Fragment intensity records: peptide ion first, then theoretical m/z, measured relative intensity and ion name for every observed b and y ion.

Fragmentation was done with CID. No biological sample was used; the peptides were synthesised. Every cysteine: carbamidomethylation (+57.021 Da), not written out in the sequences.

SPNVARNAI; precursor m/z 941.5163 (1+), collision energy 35
299.1350;10 (b3)
398.2034;31 (b4)
469.2405;22 (b5)
473.2831;11 (y4)
544.3202;11 (y5)
625.3416;100 (b6)
643.3886;41 (y6)
739.3846;66 (b7)
757.4315;90 (y7)
810.4217;59 (b8)
854.4843;17 (y8)

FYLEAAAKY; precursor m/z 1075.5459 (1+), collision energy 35
310.1761;2 (y2)
311.1390;3 (b2)
381.2133;7 (y3)
424.2231;6 (b3)
452.2504;16 (y4)
523.2875;24 (y5)
553.2657;8 (b4)
624.3028;23 (b5)
652.3301;13 (y6)
695.3399;86 (b6)
765.4141;16 (y7)
766.3770;100 (b7)
894.4720;27 (b8)
928.4775;2 (y8)

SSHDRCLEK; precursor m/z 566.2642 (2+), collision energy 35
175.0713;4 (b2)
275.1387;2 (y4^2)
276.1554;16 (y2)
312.1302;3 (b3)
353.1892;1 (y5^2)
372.1481;13 (b6^2)
389.2395;3 (y3)
410.7027;4 (y6^2)
427.1572;60 (b4)
428.6902;23 (b7^2)
479.2322;84 (y7^2)
493.2114;74 (b8^2)
522.7482;25 (y8^2)
549.2701;100 (y4)
583.2583;8 (b5)
705.3712;78 (y5)
743.2889;9 (b6)
820.3982;21 (y6)
856.3730;40 (b7)
957.4571;9 (y7)
985.4156;75 (b8)